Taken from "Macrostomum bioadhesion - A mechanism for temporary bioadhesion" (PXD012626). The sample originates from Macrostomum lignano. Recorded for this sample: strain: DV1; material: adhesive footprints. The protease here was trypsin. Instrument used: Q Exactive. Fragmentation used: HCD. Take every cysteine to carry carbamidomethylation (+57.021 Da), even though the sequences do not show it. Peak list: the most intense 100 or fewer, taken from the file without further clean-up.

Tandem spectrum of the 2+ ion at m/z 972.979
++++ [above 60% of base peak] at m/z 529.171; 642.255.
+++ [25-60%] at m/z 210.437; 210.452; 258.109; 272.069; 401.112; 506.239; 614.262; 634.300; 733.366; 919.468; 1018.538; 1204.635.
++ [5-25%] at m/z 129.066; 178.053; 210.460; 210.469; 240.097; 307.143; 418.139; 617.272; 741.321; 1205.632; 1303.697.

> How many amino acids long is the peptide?
The peptide is 17 residues long.

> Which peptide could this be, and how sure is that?
(pyro)-QCEQIVSVVSVVQAQCK
Probability correct: 99%

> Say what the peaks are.
- 240.10: internal-EQ-H2O
- 258.11: internal-EQ
- 272.07: b2
- 307.14: y2
- 401.11: b3
- 418.14: internal-CEQ
- 506.24: y4
- 529.17: b4
- 614.26: a5
- 617.27: y5-NH3
- 634.30: y5
- 642.26: b5
- 733.37: y6
- 741.32: b6
- 919.47: y8
- 1018.54: y9
- 1204.64: y11
- 1205.63: y11 isotope
- 1303.70: y12

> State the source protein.
VWFA domain-containing protein (A0A1I8G8D6), residues 1197 to 1213; it is shared, with other genes numbering 1.

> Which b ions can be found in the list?
b2, b3, b4, b5 and b6.

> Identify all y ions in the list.
y2, y4, y5, y6, y8, y9, y11 and y12.